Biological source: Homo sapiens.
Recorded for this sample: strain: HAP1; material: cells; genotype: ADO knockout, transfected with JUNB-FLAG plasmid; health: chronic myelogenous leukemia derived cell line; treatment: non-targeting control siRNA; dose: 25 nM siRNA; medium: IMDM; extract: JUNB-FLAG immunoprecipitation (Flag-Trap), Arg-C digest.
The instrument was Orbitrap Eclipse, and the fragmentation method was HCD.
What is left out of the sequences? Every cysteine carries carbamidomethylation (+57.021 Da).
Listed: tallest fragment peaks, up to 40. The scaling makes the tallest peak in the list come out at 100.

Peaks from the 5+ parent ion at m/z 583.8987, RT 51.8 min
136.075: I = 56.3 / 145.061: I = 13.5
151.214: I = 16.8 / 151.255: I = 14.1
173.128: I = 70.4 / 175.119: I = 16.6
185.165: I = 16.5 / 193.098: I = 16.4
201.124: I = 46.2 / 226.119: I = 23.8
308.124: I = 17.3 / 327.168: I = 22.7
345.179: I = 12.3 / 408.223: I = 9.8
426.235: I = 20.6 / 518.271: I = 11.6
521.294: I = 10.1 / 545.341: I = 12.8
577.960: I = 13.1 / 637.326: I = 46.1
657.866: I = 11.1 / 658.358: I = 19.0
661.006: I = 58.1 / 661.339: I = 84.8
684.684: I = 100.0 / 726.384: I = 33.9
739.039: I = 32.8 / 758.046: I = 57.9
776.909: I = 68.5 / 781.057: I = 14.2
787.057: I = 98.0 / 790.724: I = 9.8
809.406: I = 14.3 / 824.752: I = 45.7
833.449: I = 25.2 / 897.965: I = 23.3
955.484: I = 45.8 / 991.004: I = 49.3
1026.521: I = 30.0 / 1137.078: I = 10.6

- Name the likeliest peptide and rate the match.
  GSVTVLSGYAADEITHCIRPQDIKER (confident)

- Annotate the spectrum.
  Imm-Y = 136.08 | b(2) = 145.06 | VT-28 internal = 173.13 | y(1) = 175.12 | VT internal = 201.12 | b(3)-18 = 226.12 | SGY internal = 308.12 | b(4)-18 = 327.17 | b(4) = 345.18 | b(5)-18 = 426.24 | y(12)^3 = 518.27 | y(8)^2 = 521.29 | y(4) = 545.34 | y(15)^3 = 637.33 | y(16)^3 = 661.01 | y(16)^3+i = 661.34 | y(17)^3 = 684.68 | y(11)^2 = 726.38 | y(18)^3 = 739.04 | y(19)^3 = 758.05 | y(12)^2 = 776.91 | y(20)^3 = 787.06 | y(21)^3 = 824.75 | y(13)^2 = 833.45 | y(14)^2 = 897.97 | y(15)^2 = 955.48 | y(16)^2 = 991.00 | y(17)^2 = 1026.52

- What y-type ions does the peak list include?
  y1, y4, y8, y11, y12, y13, y14, y15, y16, y17, y18, y19, y20 and y21.

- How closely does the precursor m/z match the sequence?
  Against the calculated m/z of 583.8994, the error is -1.2 ppm.